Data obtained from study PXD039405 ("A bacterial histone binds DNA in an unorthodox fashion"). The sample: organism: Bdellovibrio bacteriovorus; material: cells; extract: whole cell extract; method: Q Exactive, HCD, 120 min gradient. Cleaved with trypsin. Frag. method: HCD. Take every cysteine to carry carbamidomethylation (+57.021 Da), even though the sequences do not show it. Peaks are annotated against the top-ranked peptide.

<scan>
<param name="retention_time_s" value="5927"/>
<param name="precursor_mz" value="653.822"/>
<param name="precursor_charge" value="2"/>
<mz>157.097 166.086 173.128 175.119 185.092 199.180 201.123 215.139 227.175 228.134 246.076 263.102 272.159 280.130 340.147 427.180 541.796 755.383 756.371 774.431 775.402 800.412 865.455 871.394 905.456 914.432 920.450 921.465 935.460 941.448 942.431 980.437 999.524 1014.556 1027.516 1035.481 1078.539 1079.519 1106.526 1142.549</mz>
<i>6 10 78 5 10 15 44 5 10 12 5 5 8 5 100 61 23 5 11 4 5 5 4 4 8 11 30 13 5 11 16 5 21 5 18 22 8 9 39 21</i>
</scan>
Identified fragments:
166.086 → y(1)+
280.130 → y(2)+
920.450 → y(9)+
1035.481 → y(10)+
1106.526 → y(11)+
201.123 → b(2)+
272.159 → b(3)+
914.432 → b(10)+
1027.516 → b(11)+
263.102 → y(2)-NH3+
173.128 → a(2)+
999.524 → a(11)+
228.134 → internal GGL
Best candidate: SLADGAREGGLNF
Certainty: confident, 99%
Share of listed intensity explained: 45%
Backbone bonds with an ion: 6 of 12
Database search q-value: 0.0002
Neutral mass: 1305.629 Da